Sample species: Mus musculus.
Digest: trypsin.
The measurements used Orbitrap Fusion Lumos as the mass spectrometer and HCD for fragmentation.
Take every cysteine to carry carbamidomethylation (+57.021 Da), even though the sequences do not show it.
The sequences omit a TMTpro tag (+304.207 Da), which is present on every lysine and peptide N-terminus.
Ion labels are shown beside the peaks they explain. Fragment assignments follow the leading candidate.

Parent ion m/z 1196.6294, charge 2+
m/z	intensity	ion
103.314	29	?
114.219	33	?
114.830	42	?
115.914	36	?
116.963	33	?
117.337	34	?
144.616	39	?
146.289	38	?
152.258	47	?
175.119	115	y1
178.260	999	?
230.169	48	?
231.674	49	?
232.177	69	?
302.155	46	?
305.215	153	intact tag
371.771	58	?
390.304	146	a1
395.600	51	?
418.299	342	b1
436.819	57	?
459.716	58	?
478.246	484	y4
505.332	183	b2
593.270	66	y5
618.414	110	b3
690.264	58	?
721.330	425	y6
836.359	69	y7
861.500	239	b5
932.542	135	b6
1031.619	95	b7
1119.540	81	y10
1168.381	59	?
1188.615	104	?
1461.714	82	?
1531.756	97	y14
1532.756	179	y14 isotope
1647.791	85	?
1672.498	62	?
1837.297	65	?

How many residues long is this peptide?
Length: 19 residues.

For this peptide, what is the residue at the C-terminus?
It is arginine (R).

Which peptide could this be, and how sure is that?
LSLQDAVNQGLIDQDMATR, probability 0.99